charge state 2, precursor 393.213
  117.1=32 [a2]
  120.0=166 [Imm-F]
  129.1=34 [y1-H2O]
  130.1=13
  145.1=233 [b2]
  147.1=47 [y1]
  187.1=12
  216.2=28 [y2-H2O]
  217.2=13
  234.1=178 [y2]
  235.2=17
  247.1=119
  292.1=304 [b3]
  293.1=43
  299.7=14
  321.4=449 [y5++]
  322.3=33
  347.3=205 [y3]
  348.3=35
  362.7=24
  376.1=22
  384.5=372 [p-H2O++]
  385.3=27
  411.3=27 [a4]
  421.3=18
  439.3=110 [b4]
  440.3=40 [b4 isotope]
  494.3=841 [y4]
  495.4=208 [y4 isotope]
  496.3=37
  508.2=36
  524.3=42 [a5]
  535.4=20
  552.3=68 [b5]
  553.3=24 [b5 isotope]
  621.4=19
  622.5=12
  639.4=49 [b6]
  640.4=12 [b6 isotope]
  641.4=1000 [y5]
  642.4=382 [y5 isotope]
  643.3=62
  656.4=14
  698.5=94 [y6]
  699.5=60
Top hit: SGFFISK - 99%
PTMs: none | Matched intensity: 88% | Bonds covered: 6 of 6 | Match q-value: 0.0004 | Order not fixed by the main ion series: none

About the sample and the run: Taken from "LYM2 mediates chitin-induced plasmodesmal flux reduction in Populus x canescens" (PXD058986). Organism: Populus tremula x Populus alba. Conditions of this sample: strain: INRA 717-1B4; material: leaf; extract: chitin bead affinity pull-down, SDS-PAGE gel slice in-gel tryptic digest. Enzymatic digestion was performed using trypsin. Analysis was carried out on LTQ Orbitrap Velos. Fragment tolerance: 0.5 m/z.